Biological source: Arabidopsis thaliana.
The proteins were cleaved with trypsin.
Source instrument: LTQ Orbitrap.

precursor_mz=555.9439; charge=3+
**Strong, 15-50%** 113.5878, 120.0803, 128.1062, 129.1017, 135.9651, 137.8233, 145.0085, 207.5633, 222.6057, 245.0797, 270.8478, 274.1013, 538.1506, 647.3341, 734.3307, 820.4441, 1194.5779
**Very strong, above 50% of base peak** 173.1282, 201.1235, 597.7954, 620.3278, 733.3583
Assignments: 620.3278 = y5 | 820.4441 = y7 | 1194.5779 = y11 | 597.7954 = y11(2+) | 647.3341 = y12(2+) | 733.3583 = y14(2+) | 201.1235 = b2 | 129.1017 = y1-H2O | 173.1282 = a2
Match: VTGDVTGDTTVSEKEK (prob. 90%)
PTMs: none
Monoisotopic mass: 1664.8105 Da
Matched intensity: 57%
Measured neutral mass: 1664.810 Da
Peptide ends: one end was not made by the enzyme
Residues the ladder does not order: V1-T2, G3-D4, T6-T9, T10-V11, S12-K16